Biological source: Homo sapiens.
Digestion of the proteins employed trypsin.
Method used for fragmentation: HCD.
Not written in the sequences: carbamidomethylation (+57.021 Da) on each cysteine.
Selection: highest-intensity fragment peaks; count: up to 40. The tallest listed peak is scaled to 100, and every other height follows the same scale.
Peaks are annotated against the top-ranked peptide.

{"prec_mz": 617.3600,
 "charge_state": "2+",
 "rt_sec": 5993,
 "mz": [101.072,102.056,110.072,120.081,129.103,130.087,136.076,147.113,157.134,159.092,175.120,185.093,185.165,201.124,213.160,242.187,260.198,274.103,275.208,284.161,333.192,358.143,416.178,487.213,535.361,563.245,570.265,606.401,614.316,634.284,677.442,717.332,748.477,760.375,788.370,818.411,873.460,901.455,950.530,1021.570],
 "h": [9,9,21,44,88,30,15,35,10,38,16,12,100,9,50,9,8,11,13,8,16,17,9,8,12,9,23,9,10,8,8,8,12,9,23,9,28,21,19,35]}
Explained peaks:
y1 147.113
y2 275.208
y4 535.361
y5 606.401
y6 677.442
y7 748.477
y9 950.530
y10 1021.570
b2 213.160
y1-H2O 129.103
y1-NH3 130.087
a2 185.165
internal LK 242.187
internal ASD 274.103
F immonium 120.081
Top hit: VLASDAAAFLKK (prob. 90%)
Chemical formula: C57H96N14O16
Mass error: -6.0 ppm
Share of listed intensity explained: 57%
Cleavages seen: 8 of 11
Protein: Epidermal growth factor receptor substrate 15 (EPS15, P42566)
Position in protein: 34-45
Organism: Homo sapiens
Order not shown by the fragments: V1-L2, S4-D5, F9-L10